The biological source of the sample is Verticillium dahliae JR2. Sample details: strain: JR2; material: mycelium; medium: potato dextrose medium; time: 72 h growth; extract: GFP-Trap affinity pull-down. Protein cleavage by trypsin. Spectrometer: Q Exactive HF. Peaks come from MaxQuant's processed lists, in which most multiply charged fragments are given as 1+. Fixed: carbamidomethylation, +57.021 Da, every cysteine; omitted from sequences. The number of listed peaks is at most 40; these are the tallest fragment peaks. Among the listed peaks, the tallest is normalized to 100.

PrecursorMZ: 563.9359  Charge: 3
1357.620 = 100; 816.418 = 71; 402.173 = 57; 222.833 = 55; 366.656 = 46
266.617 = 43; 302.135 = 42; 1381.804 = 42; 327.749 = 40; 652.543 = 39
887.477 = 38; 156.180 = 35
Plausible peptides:
* HEAHGAEAAGGLAQDGAK (0.90)
Calculated mass: 1688.7867 Da; Share of listed intensity explained: 43%; Backbone bonds with an ion: 5 of 17; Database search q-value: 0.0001; Observed mass: 1688.786 Da
Fragment annotation:
1357.620 = 100 unassigned; 816.418 = 71 y9; 402.173 = 57 b8^2; 222.833 = 55 unassigned; 366.656 = 46 b7^2
266.617 = 43 b5^2; 302.135 = 42 b6^2; 1381.804 = 42 unassigned; 327.749 = 40 unassigned; 652.543 = 39 unassigned
887.477 = 38 unassigned; 156.180 = 35 unassigned